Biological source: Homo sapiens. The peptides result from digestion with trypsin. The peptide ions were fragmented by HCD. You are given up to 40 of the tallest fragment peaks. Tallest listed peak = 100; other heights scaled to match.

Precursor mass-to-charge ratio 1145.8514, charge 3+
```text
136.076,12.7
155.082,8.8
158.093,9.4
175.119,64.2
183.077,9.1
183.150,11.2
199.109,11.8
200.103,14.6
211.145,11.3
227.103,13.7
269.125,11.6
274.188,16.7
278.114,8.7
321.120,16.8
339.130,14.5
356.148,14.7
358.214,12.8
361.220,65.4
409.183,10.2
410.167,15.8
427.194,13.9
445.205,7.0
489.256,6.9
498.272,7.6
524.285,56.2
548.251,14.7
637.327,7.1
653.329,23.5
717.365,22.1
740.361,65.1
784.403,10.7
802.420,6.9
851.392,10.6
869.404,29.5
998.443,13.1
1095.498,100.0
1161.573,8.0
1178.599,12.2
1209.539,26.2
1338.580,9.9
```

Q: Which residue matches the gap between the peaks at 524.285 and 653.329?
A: gap=129.044; residue=glutamate (E); residue mass=129.043

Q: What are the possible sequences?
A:
1. QASSAPLFMLDLYNAMTNEENPEESEYSVR (confident)

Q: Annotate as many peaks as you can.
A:
y1 +R: 175.119
y2 +V: 274.188
y3 +S: 361.220
y4 +Y: 524.285
y5 +E: 653.329
y6 +S: 740.361
y7 +E: 869.404
y8 +E: 998.443
y9 +P: 1095.498
y9 2+: 548.251
y10 +N: 1209.539
y11 +E: 1338.580
b2 +QA: 200.103
b5 +SSA: 445.205
b8 +PLF: 802.420
b11 +MLD: 1161.573
y1-NH3: 158.093
y7-H2O: 851.392
b2-NH3: 183.077
b3-H2O: 269.125
b5-H2O: 427.194
b7-H2O: 637.327
b8-H2O: 784.403
internal PL-CO: 183.150
internal PE-CO: 199.109
internal PL: 211.145
internal PE: 227.103
internal YN: 278.114
internal PEE: 356.148
internal PLF: 358.214
internal PLFM: 489.256
internal PLFMLD: 717.365
imm(Y): 136.076

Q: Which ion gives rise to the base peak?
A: That peak, m/z 1095.498, is y9: the last 9 residues (PEESEYSVR), charge 1+.

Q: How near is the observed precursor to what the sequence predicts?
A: Computed m/z 1145.8500, giving +1.2 ppm error.